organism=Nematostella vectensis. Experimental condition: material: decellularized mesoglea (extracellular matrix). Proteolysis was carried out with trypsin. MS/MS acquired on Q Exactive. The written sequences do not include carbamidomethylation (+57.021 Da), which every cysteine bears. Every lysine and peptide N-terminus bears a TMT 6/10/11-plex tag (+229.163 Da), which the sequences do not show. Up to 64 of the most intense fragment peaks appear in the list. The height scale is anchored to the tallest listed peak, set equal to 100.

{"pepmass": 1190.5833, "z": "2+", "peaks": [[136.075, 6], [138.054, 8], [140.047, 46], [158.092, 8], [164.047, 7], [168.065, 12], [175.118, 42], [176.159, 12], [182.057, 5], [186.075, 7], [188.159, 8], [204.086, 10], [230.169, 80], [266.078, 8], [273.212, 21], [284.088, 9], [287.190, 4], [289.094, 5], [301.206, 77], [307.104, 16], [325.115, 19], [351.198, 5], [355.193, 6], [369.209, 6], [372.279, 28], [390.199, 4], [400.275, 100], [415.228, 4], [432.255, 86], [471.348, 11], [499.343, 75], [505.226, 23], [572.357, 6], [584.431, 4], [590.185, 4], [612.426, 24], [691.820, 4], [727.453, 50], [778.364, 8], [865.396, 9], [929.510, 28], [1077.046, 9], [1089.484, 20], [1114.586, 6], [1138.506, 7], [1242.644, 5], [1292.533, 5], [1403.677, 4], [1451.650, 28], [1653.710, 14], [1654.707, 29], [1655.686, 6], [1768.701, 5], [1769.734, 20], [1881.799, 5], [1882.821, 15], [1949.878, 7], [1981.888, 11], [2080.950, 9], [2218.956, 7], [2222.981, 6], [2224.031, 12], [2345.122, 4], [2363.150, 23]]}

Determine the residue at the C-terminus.
Residue: arginine (R).

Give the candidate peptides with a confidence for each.
AVVIDSDGQQCLSGSSDGTVR [secure]

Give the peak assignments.
175.118 [y1 +R] | 432.255 [y4 +GTV] | 778.364 [y8] | 865.396 [y9 +S] | 1138.506 [y11 +CL] | 1451.650 [y14 +GQQ] | 1653.710 [y16 +SD] | 301.206 [b1 +A] | 400.275 [b2 +V] | 499.343 [b3 +V] | 612.426 [b4 +I] | 727.453 [b5 +D] | 929.510 [b7 +SD] | 1114.586 [b9 +GQ] | 1242.644 [b10 +Q] | 158.092 [y1-NH3] | 415.228 [y4-NH3] | 273.212 [a1] | 372.279 [a2] | 471.348 [a3] | 584.431 [a4] | 289.094 [internal QC] | 230.169 [intact tag]

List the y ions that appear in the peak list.
y1, y4, y8, y9, y11, y14 and y16.

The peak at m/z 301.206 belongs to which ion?
m/z 301.206 is b1: the first residue (A), charge 1+.

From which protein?
WD repeat-containing protein 48 homolog (NEMVEDRAFT_v1g185249, A7S3I9), residues 216 to 236.

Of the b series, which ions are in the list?
b1, b2, b3, b4, b5, b7, b9 and b10.